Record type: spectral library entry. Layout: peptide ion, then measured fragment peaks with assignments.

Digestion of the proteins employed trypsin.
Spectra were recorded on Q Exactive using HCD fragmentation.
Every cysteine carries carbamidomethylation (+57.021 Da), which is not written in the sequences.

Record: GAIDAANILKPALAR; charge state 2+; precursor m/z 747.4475
527.330  100 [y5] | 768.509  87 [y7]
547.299  74 | 995.638  46 [y9]
655.426  43 [y6] | 877.425  39
876.431  39 | 175.119  36 [y1]
1066.673  33 [y10] | 762.391  32
569.360  30 [y11^2] | 626.872  27 [y12^2]
852.440  24 | 881.594  24 [y8]
726.379  24 [b8] | 497.239  20
120.081  20 | 315.130  19
1252.755  19 | 851.444  18
1250.488  18 | 386.168  17
229.118  16 [ID internal] | 401.167  16
738.936  16 [prec-NH3^2] | 187.072  15 [DA internal]
357.177  15 [b4] | 910.444  15
596.267  15 [b7-NH3] | 300.155  15 [AID internal]
804.365  14 | 951.513  14
709.350  14 [b8-NH3] | 245.130  14
613.293  14 [b7] | 683.418  14 [y13^2]
797.357  13 | 428.212  13 [b5]
286.139  13 | 498.324  13 [y9^2]
859.405  13 | 215.139  13
533.840  12 [y10^2] | 129.102  12
650.292  11 | 201.124  11 [ID-CO internal]
173.056  11 | 1136.473  11
499.250  10 [b6] | 1137.711  10 [y11]
242.150  10 [b3] | 675.356  10
316.166  10 | 978.622  9
950.513  9 | 472.205  9
217.134  9 | 1023.526  8
186.088  8 [AN internal] | 1049.657  8 [y10-NH3]
274.154  8 | 187.144  8
839.469  7 [b9] | 383.194  7
Certainty: 0.99